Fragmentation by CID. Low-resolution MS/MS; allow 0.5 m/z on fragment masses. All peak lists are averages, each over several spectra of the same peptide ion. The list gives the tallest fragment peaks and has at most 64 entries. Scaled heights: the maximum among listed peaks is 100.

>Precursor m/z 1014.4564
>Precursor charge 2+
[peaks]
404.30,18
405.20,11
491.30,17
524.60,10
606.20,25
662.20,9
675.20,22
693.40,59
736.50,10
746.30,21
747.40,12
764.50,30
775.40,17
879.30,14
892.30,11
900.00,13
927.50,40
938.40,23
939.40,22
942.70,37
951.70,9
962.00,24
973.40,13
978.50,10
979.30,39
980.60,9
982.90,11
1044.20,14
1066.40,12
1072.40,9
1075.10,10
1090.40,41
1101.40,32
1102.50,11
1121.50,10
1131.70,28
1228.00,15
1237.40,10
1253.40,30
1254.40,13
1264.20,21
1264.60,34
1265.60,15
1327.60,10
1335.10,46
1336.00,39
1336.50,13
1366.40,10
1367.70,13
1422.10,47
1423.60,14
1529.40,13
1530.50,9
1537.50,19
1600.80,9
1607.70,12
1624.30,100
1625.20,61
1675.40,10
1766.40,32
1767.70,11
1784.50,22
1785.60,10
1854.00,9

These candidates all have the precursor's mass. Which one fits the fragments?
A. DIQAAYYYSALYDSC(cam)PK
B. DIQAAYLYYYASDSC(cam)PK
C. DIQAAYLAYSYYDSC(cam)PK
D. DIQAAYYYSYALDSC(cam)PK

DIQAAYLYYYASDSC(cam)PK (B). Totals of matched b and y ions: 12 for A, 21 for B, 13 for C and 12 for D.

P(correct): 99%
Annotation: 404.30 [y3], 491.30 [y4], 606.20 [y5], 662.20 [b6], 693.40 [y6], 746.30 [y7-H2O], 764.50 [y7], 775.40 [b7], 927.50 [y8], 938.40 [b8], 1072.40 [y9-H2O], 1090.40 [y9], 1101.40 [b9], 1102.50 [b9 M+1], 1253.40 [y10], 1254.40 [y10 M+1], 1264.60 [b10], 1265.60 [b10 M+1], 1366.40 [y11], 1529.40 [y12], 1530.50 [y12 M+1], 1537.50 [b13], 1600.80 [y13], 1607.70 [b14-NH3], 1767.70 [b15-NH3], 1784.50 [b15], 1785.60 [b15 M+1]